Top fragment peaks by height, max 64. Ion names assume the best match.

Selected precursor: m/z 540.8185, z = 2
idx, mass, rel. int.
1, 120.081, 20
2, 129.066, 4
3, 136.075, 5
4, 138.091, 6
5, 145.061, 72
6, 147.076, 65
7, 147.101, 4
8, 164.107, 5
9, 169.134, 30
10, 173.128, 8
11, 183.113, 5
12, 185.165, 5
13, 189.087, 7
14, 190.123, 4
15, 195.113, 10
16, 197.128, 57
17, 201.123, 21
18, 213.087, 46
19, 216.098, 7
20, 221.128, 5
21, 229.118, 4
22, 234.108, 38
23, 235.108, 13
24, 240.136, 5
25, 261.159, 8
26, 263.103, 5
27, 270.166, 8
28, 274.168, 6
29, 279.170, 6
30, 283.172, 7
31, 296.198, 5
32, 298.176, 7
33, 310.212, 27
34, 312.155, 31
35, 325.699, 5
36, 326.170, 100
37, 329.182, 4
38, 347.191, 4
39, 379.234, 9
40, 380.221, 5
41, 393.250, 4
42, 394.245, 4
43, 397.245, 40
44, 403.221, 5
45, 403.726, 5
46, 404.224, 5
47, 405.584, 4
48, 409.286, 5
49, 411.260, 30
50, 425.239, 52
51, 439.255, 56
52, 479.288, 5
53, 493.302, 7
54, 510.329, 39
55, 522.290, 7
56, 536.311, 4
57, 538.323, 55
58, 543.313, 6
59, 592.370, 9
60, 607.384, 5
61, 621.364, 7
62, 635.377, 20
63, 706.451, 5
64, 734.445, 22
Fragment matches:
147.076,y2 +GA
234.108,y3 +S
347.191,y4 +I
543.313,y6 +PV
197.128,b2 +VP
312.155,b3 +D
425.239,b4 +L
538.323,b5 +I
635.377,b6 +P
734.445,b7 +V
129.066,y2-H2O
216.098,y3-H2O
329.182,y4-H2O
169.134,a2
397.245,a4
510.329,a5
607.384,a6
706.451,a7
310.212,internal-IPV
326.170,internal-PDL
439.255,internal-PDLI
536.311,internal-PDLIP
Peptide: VPDLIPVISGA
Estimated probability: 99%
Runners-up: none close
Theoretical neutral mass: 1079.6227 Da
Precursor mass error: -0.2 ppm
Matched intensity: 62%
Bonds covered: 8 of 10
Peptide ends: one end was not made by the enzyme
Order taken from the database: V1-P2, G10-A11

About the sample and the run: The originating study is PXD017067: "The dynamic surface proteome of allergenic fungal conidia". Sample conditions: organism: Alternaria alternata; material: resting conidia. Digestion was done with trypsin. Spectra were acquired on Q Exactive.